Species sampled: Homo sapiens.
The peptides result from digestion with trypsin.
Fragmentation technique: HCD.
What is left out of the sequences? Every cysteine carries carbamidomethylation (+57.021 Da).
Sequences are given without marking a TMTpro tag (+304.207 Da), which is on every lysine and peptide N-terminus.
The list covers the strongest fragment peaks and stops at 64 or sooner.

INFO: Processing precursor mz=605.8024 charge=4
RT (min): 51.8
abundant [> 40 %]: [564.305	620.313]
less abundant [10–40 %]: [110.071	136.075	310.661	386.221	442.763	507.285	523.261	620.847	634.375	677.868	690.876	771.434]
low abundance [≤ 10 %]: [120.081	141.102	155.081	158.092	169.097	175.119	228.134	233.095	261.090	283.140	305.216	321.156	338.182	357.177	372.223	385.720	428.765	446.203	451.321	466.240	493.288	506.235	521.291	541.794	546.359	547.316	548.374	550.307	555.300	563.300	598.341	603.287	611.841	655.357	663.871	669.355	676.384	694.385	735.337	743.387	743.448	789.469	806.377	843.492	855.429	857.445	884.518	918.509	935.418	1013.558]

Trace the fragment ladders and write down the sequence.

The precursor, m/z 605.8024 with charge state 4+, has neutral mass 2419.180 Da.

Take water plus a proton (19.018) as the start and read the y series from the C-terminus:
y1 175.119: +156.101 = R
y2 338.182: +163.063 = Y
y3 466.240: +128.058 = Q
y4 523.261: +57.021 = G
y5 620.313: +97.052 = P
y6 735.337: +115.024 = D
y7 806.377: +71.040 = A
y8 935.418: +129.041 = E
Spacing between the final y ion and MH+: 1484.77 = a stretch of undetermined residues

In the b series, reading runs from the N-terminus and begins at a proton (1.007):
b2 521.291: +520.284 = a gap that fits D + T, or E + S, after taking off the terminal +304.21 (order open)
b3 634.375: +113.084 = L/I
b4 771.434: +137.059 = H
b5 884.518: +113.084 = L/I
b6 1013.558: +129.040 = E

Given the precursor mass, the b ion at 1013.558 and the y ion at 935.418 break bonds that are 472.22 apart: a stretch of undetermined residues

Together the steps give <520.284>LHLE<472.22>EADPGQYR, with each open stretch written as its mass. Mass does not tell L from I, so L stands for either.

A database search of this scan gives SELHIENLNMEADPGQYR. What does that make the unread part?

520.284: [TMTpro]-SE, 520.282 by calculation
472.22: NLNM, 472.210 by calculation
The peptide's calculated mass is 2419.176 Da.

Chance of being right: 0.99
Explained peaks:
- 110.07: imm(H)
- 136.08: imm(Y)
- 155.08: int. PG
- 158.09: y1-NH3
- 175.12: y1
- 228.13: int. NL
- 233.10: int. ME-CO
- 261.09: int. ME
- 283.14: int. PGQ
- 305.22: whole tag
- 310.66: y5 2+
- 321.16: y2-NH3
- 338.18: y2
- 357.18: int. IEN
- 386.22: b4 2+
- 442.76: b5 2+
- 446.20: int. PGQY
- 466.24: y3
- 493.29: a2
- 506.24: y4-NH3
- 507.29: b6 2+
- 521.29: b2
- 523.26: y4
- 555.30: b7-H2O 2+
- 564.31: b7 2+
- 603.29: y5-NH3
- 611.84: b8-H2O 2+
- 620.31: y5
- 620.85: b8 2+
- 634.38: b3
- 669.36: b9-NH3 2+
- 677.87: b9 2+
- 735.34: y6
- 743.39: b10 2+
- 771.43: b4
- 806.38: y7
- 884.52: b5
- 935.42: y8
- 1013.56: b6